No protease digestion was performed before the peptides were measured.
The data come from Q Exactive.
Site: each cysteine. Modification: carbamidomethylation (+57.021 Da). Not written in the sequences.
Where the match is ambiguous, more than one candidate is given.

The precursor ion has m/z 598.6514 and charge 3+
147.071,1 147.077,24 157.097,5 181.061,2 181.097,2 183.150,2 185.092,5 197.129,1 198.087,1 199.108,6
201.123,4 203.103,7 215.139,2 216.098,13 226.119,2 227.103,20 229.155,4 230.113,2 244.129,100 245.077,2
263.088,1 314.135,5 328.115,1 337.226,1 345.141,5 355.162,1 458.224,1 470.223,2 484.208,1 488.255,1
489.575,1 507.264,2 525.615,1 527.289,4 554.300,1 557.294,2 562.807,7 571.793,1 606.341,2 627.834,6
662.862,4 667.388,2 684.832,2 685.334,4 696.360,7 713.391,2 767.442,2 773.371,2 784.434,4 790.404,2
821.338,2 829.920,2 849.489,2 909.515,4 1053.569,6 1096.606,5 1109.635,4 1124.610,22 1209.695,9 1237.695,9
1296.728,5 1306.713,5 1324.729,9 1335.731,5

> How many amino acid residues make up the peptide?
A total of 17 residues.

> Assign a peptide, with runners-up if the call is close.
SQELVRAPTAALSPEPQ (confidence 99%)

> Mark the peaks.
m/z 147.077: y1
m/z 157.097: internal SP-CO
m/z 181.097: internal PT-H2O
m/z 185.092: internal SP
m/z 198.087: b2-H2O
m/z 199.108: internal PT
m/z 201.123: internal LS
m/z 216.098: b2
m/z 226.119: y2-H2O
m/z 227.103: y2-NH3
m/z 244.129: y2
m/z 314.135: internal SPE
m/z 328.115: b3-NH3
m/z 345.141: b3
m/z 355.162: y3-H2O
m/z 458.224: b4
m/z 470.223: y4
m/z 527.289: b10^2
m/z 554.300: b11-NH3^2
m/z 557.294: b5
m/z 562.807: b11^2
m/z 662.862: b13^2
m/z 696.360: b6-NH3
m/z 713.391: b6
m/z 784.434: b7
m/z 1053.569: b10
m/z 1096.606: a11
m/z 1124.610: b11
m/z 1209.695: a12
m/z 1237.695: b12
m/z 1296.728: a13
m/z 1306.713: b13-H2O
m/z 1324.729: b13

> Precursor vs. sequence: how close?
The computed m/z is 598.6513; the error is therefore +0.2 ppm.

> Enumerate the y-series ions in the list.
y1, y2 and y4.